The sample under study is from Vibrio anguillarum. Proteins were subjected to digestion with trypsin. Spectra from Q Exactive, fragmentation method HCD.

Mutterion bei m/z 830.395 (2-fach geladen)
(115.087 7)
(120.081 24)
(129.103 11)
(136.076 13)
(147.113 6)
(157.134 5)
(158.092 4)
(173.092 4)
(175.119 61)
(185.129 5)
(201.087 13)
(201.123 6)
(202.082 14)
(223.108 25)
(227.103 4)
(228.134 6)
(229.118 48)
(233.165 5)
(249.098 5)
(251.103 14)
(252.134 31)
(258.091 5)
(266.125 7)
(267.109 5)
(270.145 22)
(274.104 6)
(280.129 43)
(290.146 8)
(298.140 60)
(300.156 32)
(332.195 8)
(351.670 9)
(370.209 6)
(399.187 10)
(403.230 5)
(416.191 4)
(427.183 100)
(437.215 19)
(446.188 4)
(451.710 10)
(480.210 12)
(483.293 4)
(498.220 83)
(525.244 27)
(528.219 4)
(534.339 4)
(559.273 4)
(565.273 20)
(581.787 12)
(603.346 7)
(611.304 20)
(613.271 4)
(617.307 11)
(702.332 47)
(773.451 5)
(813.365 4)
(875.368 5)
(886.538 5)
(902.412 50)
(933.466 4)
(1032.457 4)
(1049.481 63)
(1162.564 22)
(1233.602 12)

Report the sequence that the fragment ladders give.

Taking the precursor at m/z 830.395 with its charge of 2+, we get a neutral mass of 1658.775 Da.

y fragments, read from the C-terminus, starting with one water and one proton (19.018):
y1 175.119: +156.101 = R
y2 290.146: +115.027 = D
y3 437.215: +147.069 = F
y4 565.273: +128.058 = Q
y5 702.332: +137.059 = H
y7 902.412: +200.080 = possibly A + E (order not shown)
y8 1049.481: +147.069 = F
y9 1162.564: +113.083 = L/I
y10 1233.602: +71.038 = A
How far from the last y ion to MH+? 426.18 = residues left unassigned

Reading from the N-terminal end, the b series starts at a proton (1.007):
b ion 298.140: +297.133 = residues left unassigned
b ion 427.183: +129.043 = E
b ion 498.220: +71.037 = A
b ion 611.304: +113.084 = L/I

Partial sequence: [297.133]EALF[200.080]HQFDR. Each L may be isoleucine.

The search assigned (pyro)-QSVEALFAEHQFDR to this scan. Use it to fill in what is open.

297.133 = (pyro)-QSV (calculated 297.132)
200.080 = AE (calculated 200.080)
Its calculated mass is 1658.769 Da, and the precursor gives 1658.775.

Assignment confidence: 99%
Fragment matches:
ion	m/z
immonium F	120.081
internal AL-CO	157.134
y1-NH3	158.092
internal EA-CO	173.092
y1	175.119
internal AL	185.129
internal EA	201.087
internal VE-CO	201.123
internal VE	229.118
internal EH-H2O	249.098
internal HQ	266.125
internal EH	267.109
a3	270.145
b3-H2O	280.129
y2	290.146
b3	298.140
internal VEA	300.156
internal ALF	332.195
a4	399.187
b4	427.183
y3	437.215
y7(2+)	451.710
b5-H2O	480.210
b5	498.220
y8(2+)	525.244
internal HQFD	528.219
y4	565.273
y9(2+)	581.787
b6	611.304
y10(2+)	617.307
y5	702.332
y6-H2O	813.365
y7	902.412
y8-NH3	1032.457
y8	1049.481
y9	1162.564
y10	1233.602